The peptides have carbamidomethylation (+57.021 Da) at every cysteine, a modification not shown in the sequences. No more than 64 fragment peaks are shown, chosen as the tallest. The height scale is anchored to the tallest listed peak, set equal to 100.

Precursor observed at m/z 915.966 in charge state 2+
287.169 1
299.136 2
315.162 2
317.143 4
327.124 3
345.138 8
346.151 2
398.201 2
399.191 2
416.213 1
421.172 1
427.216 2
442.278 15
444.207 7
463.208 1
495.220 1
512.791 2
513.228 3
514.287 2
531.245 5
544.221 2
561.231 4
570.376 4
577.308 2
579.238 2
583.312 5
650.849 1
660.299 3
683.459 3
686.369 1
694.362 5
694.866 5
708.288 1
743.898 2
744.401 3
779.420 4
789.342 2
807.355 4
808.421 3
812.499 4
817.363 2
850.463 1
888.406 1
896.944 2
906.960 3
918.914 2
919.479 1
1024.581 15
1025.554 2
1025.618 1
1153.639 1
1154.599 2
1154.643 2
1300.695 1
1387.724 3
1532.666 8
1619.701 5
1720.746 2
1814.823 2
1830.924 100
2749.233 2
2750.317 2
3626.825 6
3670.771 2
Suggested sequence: ESGAVSFEPDELKPVAR (prob. 0.99)
Mods: none; Formula: C80H127N21O28; Intensity explained: 72%; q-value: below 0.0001; Source protein: Uncharacterized protein C19F5.03 (SPBC19F5.03, O60162); Position in protein: 25-41; Taxon: Schizosaccharomyces pombe; Observed mass: 1829.917 Da
Identified fragments: y4 (442.278) | y5 (570.376) | y6 (683.459) | y7 (812.499) | y9 (1024.581) | y9(2+) (512.791) | y10 (1153.639) | y10(2+) (577.308) | y11 (1300.695) | y11(2+) (650.849) | y12 (1387.724) | y12(2+) (694.362) | y13(2+) (743.898) | y14(2+) (779.420) | b4 (345.138) | b5 (444.207) | b6 (531.245) | b8 (807.355) | b4-18 (327.124) | b6-18 (513.228) | b7-18 (660.299) | b8-18 (789.342) | a5 (416.213) | p-18(2+) (906.960) | p (1830.924) | int. PDELK (583.312) | y12(2+) iso1 (694.866) | y13(2+) iso1 (744.401)

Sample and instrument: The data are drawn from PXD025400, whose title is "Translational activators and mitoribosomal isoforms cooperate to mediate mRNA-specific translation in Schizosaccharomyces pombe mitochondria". The sample under study is from Schizosaccharomyces pombe 927. Anti-cMyc immunoprecipitation from mitochondria (Mg2+), short SDS-PAGE migration, Coomassie staining, in-gel trypsin digestion; nanoElute C18 Aurora column 100 min gradient, timsTOF Pro PASEF DDA, m/z 100-1700. Sample details: material: mitochondria; extract: anti-cMyc immunoprecipitate. Peptides were produced with trypsin as the protease. The instrument was timsTOF Pro.